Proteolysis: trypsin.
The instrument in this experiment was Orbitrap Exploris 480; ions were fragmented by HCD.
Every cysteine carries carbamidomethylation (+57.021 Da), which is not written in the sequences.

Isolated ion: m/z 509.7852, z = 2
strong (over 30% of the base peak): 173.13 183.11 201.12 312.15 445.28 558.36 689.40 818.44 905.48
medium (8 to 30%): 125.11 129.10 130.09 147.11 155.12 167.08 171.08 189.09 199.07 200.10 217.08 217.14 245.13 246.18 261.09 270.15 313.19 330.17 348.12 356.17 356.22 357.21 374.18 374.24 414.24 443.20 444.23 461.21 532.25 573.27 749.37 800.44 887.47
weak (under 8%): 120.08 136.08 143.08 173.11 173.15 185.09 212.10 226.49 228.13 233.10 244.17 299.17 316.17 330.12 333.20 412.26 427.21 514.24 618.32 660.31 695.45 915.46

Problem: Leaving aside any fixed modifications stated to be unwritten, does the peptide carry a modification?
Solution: None to report.

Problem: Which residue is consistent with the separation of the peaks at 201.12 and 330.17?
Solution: The spacing of 129.05 matches glutamate (E), whose residue mass is 129.04.

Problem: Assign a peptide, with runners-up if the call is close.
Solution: LSEMLAQVK (prob. 0.99)

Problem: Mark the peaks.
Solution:
129.10 → y(1)-18
130.09 → y(1)-17
147.11 → y(1)
173.13 → a(2)
183.11 → b(2)-18
189.09 → int SE-28
199.07 → int SE-18
200.10 → int AQ
201.12 → b(2)
217.08 → int SE
217.14 → int ML-28
228.13 → int QV
233.10 → int EM-28
245.13 → int ML
246.18 → y(2)
261.09 → int EM
299.17 → int AQV
312.15 → b(3)-18
313.19 → int LAQ
316.17 → int MLA
330.17 → b(3)
348.12 → int SEM
357.21 → y(3)-17
374.18 → int EML
374.24 → y(3)
412.26 → int LAQV
443.20 → b(4)-18
444.23 → int MLAQ
445.28 → y(4)
461.21 → b(4)
558.36 → y(5)
689.40 → y(6)
800.44 → y(7)-18
818.44 → y(7)
887.47 → y(8)-18
905.48 → y(8)

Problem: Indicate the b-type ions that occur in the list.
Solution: b2, b3 and b4.